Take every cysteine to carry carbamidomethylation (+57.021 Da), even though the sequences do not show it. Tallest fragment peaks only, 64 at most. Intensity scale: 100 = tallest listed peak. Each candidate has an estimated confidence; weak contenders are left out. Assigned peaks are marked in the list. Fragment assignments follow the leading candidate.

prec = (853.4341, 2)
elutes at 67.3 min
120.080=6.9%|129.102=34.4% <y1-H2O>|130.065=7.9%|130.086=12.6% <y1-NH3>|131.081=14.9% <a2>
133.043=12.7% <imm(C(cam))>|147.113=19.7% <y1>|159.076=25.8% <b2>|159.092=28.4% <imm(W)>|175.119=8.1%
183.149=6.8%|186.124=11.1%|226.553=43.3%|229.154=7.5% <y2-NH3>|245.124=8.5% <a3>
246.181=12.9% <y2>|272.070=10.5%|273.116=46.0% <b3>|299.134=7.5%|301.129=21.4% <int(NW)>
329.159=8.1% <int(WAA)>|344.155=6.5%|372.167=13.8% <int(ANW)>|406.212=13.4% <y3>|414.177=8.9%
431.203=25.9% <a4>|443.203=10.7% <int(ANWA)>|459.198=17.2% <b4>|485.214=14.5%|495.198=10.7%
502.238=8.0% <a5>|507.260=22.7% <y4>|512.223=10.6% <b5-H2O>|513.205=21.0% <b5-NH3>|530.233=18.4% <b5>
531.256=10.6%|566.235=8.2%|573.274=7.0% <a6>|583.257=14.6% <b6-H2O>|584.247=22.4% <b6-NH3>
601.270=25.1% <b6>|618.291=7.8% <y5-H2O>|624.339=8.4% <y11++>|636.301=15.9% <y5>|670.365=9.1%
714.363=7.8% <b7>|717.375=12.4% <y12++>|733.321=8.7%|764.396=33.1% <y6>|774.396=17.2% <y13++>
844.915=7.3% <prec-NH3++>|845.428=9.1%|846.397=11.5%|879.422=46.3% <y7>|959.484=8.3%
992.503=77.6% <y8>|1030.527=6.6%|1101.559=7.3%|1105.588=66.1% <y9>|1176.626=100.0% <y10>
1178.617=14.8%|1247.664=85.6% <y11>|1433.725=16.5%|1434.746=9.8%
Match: SANWAAILDKETCVK (prob. 99%)
Modifications: only the fixed ones
Chemical formula: C74H120N20O24S
Monoisotopic mass: 1704.8505 Da
Mass error: +1.8 ppm
Share of listed intensity explained: 79%
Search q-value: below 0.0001
Protein: ABC-type dipeptide transport system, periplasmic component (Ferpe_0761, H9UBI5)
Protein's organism: Fervidobacterium pennivorans
Neutral mass: 1704.854 Da
Specificity: one end was not made by the enzyme
Order taken from the database: S1-A2

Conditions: The sample was taken from Fervidobacterium pennivorans DSM 9078. Sample details: strain: DSM 9078; genome: CP003260. Protease for the digest: trypsin. Measured on Orbitrap Exploris 480.